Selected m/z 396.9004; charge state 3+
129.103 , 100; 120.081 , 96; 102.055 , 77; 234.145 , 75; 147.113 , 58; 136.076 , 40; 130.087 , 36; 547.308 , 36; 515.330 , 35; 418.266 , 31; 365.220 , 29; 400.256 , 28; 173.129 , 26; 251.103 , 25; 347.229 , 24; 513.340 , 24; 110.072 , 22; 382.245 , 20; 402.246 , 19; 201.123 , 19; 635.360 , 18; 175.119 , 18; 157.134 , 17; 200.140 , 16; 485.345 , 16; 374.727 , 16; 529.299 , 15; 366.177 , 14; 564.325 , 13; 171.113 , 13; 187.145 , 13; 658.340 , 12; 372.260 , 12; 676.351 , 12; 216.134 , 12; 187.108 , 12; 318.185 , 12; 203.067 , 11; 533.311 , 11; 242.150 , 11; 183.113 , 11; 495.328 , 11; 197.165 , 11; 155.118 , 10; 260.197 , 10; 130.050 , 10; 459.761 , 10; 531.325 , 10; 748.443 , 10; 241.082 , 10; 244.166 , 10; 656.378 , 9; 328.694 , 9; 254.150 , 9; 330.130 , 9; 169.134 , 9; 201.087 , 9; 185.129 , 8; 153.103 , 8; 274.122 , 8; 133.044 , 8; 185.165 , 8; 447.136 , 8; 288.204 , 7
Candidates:
  KIASLEEALSK [0.98]
Formula: C52H93N13O18; Precursor mass error: +2.7 ppm; Explained intensity: 48%; Cleavages seen: 7 of 10; Order taken from the database: K1-S4
Peak assignments:
m/z 102.06: immonium E
m/z 129.10: y1-18
m/z 130.09: y1-17
m/z 147.11: y1
m/z 201.12: y4-17(2+)
m/z 216.13: y2-18
m/z 234.15: y2
m/z 330.13: int. EEA
m/z 347.23: y3
m/z 372.26: a4
m/z 382.25: b4-18
m/z 400.26: b4
m/z 418.27: y4
m/z 485.35: a5
m/z 495.33: b5-18
m/z 513.34: b5
m/z 529.30: y5-18
m/z 547.31: y5
m/z 658.34: y6-18
m/z 676.35: y6

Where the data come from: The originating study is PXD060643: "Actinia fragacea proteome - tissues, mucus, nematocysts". Species: Actinia fragacea. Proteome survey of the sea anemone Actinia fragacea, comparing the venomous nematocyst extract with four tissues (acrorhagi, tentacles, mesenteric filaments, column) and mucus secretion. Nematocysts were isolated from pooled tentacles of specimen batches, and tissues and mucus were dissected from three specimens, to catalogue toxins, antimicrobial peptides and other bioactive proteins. Sample conditions: extract: SDT buffer protein extract, trypsin digest. Digestion: trypsin. Peptides were fragmented with HCD and the spectra were recorded on Q Exactive HF.